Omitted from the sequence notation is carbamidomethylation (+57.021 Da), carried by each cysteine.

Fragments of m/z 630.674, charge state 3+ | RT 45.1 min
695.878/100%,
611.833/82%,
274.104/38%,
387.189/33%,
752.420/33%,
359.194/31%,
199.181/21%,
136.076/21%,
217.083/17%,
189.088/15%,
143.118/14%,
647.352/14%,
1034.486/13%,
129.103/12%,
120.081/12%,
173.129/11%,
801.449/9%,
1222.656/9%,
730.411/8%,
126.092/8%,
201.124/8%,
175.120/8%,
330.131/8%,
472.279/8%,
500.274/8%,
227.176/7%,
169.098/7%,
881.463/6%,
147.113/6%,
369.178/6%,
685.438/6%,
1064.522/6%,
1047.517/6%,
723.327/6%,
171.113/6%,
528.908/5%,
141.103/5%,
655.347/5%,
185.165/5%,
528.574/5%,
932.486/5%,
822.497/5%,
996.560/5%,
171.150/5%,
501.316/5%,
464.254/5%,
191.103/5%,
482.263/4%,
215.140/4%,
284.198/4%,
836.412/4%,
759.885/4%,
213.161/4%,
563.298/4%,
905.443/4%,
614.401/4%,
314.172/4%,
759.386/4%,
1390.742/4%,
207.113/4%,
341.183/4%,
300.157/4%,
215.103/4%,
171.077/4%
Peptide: SEGIIPAPESSHAIAAAIR, probability 0.99
Modifications: none | Monoisotopic mass: 1889.0007 Da | Intensity explained: 69% | Bonds covered: 12 of 18 | Order not shown by the fragments: S1-E2, P8-E9, A15-I18
Fragment annotation: 141.103 (internal-PA-CO), 143.118 (internal-GI-CO), 169.098 (internal-PA), 171.113 (internal-GI), 175.120 (y1), 189.088 (a2), 199.181 (internal-II-CO), 217.083 (b2), 227.176 (internal-II), 274.104 (b3), 284.198 (internal-GII), 300.157 (internal-EGI), 359.194 (a4), 369.178 (b4-H2O), 387.189 (b4), 472.279 (a5), 482.263 (b5-H2O), 500.274 (b5), 501.316 (y5), 611.833 (y12²⁺), 614.401 (y6), 647.352 (y13²⁺), 685.438 (y7), 695.878 (y14²⁺), 752.420 (y15²⁺), 822.497 (y8), 996.560 (y10), 1222.656 (y12), 1390.742 (y14)

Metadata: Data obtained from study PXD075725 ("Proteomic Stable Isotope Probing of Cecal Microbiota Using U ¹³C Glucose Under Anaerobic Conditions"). The sample: organism: mouse cecal microbiota; treatment: 100% U-13C glucose labelling; medium: deoxygenated M9 medium with 0.3 g/L sodium thioglycolate; setting: anaerobic incubation. Proteolytic enzyme: trypsin. Setup: Orbitrap Fusion Lumos, HCD.